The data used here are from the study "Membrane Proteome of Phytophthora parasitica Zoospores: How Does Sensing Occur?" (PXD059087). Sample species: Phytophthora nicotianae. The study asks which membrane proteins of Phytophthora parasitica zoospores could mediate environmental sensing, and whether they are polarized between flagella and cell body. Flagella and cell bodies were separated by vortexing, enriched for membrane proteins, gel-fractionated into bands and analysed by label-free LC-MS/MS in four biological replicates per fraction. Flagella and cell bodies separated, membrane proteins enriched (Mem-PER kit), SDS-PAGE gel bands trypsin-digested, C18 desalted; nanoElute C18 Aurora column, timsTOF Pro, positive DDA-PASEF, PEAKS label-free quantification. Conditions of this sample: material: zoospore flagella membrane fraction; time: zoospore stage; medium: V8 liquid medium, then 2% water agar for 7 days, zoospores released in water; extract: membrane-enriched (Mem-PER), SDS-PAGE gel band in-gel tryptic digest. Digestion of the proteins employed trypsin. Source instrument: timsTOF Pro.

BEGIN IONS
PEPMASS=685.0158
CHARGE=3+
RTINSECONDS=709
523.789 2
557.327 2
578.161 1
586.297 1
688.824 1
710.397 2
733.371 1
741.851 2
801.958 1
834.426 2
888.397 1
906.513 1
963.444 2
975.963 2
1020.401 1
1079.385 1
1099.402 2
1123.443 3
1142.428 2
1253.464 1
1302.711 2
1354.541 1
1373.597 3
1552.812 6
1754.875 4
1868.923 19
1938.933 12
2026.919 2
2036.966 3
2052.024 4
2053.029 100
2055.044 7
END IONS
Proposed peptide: IANSDSYHMKPVHVVQ[+0.9840]AR (85%)
Modifications: deamidation on Q16
Calculated monoisotopic mass: 2052.0211 Da
Cleavages seen: 8 of 17
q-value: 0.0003
Precursor neutral mass: 2052.026 Da
Residues the ladder does not order: I1-A2, S6-Y7, M9-K10, P11-V12, H13-R18
Fragment assignments: 710.397 = y6; 906.513 = y8; 1302.711 = y11; 1552.812 = y13; 834.426 = y14²⁺; 1754.875 = y15; 1868.923 = y16; 888.397 = b8; 2053.029 = parent